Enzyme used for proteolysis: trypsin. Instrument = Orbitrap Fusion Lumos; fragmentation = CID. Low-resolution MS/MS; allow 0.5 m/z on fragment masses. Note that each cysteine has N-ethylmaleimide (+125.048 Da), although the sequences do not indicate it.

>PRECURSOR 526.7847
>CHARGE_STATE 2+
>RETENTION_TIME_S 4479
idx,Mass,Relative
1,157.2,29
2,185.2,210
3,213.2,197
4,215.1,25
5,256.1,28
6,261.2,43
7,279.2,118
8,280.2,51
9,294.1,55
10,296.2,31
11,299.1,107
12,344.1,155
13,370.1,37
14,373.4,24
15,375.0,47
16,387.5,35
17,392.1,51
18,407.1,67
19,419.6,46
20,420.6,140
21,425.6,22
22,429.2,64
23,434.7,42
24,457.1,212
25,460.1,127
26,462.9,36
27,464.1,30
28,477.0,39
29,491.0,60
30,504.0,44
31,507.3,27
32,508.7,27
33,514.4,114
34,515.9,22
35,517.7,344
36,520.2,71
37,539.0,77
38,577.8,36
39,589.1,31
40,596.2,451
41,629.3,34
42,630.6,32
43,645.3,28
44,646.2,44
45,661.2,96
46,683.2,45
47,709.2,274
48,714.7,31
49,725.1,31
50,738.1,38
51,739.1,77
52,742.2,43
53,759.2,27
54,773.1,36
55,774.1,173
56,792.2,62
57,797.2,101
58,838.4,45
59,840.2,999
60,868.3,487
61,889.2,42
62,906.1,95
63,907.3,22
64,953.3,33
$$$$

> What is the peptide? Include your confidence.
VLMLGFMNK (confidence 0.99)

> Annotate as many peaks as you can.
185.2 (a2); 213.2 (b2); 344.1 (b3); 375.0 (y3-NH3); 392.1 (y3); 420.6 (y7(2+)); 457.1 (b4); 514.4 (b5); 517.7 (precursor-H2O(2+)); 539.0 (y4); 596.2 (y5); 661.2 (b6); 709.2 (y6); 774.1 (b7-H2O); 792.2 (b7); 840.2 (y7); 889.2 (b8-NH3); 906.1 (b8); 907.3 (b8+i); 953.3 (y8)

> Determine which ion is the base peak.
m/z 840.2 is labelled y7, which refers to the last 7 residues (MLGFMNK), charge 1+.

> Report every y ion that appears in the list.
y3, y4, y5, y6, y7 and y8.

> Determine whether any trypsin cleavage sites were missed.
Zero missed sites.